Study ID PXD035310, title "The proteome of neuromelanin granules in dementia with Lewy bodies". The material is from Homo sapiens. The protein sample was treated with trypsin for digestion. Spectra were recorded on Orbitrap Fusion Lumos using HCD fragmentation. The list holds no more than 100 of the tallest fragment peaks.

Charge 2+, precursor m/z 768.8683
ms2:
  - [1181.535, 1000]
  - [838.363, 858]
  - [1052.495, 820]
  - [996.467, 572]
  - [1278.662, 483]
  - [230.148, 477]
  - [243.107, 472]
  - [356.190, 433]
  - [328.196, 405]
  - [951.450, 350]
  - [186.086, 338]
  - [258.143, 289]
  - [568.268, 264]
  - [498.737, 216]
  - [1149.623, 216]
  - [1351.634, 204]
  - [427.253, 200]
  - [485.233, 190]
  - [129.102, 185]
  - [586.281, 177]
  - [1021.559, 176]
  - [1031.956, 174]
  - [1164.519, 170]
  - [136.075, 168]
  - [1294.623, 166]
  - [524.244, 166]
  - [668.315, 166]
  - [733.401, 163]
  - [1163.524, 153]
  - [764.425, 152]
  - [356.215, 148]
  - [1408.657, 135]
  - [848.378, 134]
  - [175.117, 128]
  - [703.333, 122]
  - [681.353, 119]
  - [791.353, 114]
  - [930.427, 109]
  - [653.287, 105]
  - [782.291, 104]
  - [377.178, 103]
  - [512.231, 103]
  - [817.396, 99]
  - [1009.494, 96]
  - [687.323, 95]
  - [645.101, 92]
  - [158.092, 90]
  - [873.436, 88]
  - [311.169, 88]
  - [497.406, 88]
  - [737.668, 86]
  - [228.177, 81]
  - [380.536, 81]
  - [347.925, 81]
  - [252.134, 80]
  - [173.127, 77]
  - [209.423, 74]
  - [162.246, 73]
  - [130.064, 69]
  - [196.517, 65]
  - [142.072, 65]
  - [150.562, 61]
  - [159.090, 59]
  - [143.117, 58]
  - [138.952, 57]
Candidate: [Carbamidomethyl]-AGGIETIANEFSDR (strong, 90%)
Modifications: carbamidomethylation on the N-terminus
Elemental formula: C64H101N19O25
Theoretical neutral mass: 1535.7216 Da
Precursor mass error: +0.3 ppm
Bonds covered: 11 of 13
Protein match: Heat shock protein 105 kDa (HSPH1, Q92598)
Protein positions: 20-33
Organism: Homo sapiens
Measured neutral mass: 1535.722 Da
Fragment ions: y1 (175.117) | y3 (377.178) | y4 (524.244) | y5 (653.287) | y7 (838.363) | y8 (951.450) | y9 (1052.495) | y10 (1181.535) | y11 (1294.623) | y12 (1351.634) | y13 (1408.657) | b2 (186.086) | b3 (243.107) | b4 (356.190) | b5 (485.233) | b6 (586.281) | y10-18 (1163.524) | y10-17 (1164.519) | b6-18 (568.268) | b7-18 (681.353) | b10-17 (996.467) | a2 (158.092) | a4 (328.196)